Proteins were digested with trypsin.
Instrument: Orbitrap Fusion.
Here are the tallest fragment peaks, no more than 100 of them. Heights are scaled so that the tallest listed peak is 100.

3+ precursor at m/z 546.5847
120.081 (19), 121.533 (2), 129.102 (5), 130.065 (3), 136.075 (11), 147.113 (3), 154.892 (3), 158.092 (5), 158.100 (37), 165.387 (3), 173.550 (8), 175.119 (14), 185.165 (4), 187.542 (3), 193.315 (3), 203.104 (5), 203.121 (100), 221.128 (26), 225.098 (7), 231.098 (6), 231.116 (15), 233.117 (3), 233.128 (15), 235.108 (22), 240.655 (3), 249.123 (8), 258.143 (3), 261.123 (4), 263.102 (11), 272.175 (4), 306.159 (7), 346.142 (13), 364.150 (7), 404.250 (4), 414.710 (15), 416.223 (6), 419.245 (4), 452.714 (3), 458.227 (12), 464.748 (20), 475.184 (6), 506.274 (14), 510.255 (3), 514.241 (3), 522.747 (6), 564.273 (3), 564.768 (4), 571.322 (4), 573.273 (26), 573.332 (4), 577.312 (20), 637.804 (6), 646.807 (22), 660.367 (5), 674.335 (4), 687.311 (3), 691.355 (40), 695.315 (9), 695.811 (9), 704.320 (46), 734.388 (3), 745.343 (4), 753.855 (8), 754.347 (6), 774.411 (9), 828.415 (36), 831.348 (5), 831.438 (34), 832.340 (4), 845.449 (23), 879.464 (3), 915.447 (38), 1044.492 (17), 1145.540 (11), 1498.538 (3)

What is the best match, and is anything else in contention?
1) MVDFTESHNASIMR (0.99)

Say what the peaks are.
175.119 -> y1; 306.159 -> y2; 419.245 -> y3; 506.274 -> y4; 577.312 -> y5; 691.355 -> y6; 828.415 -> y7; 414.710 -> y7²⁺; 915.447 -> y8; 458.227 -> y8²⁺; 1044.492 -> y9; 522.747 -> y9²⁺; 1145.540 -> y10; 573.273 -> y10²⁺; 646.807 -> y11²⁺; 704.320 -> y12²⁺; 753.855 -> y13²⁺; 231.116 -> b2; 346.142 -> b3; 158.092 -> y1-NH3; 674.335 -> y6-NH3; 637.804 -> y11-H2O²⁺; 695.315 -> y12-H2O²⁺; 695.811 -> y12-NH3²⁺; 745.343 -> y13-NH3²⁺; 203.121 -> a2; 203.104 -> TE-CO internal; 221.128 -> FT-CO internal; 225.098 -> SH internal; 231.098 -> TE internal; 235.108 -> DF-CO internal; 249.123 -> FT internal; 263.102 -> DF internal; 364.150 -> DFT internal; 120.081 -> immonium F

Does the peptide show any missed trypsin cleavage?
No missed sites.

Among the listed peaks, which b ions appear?
b2 and b3.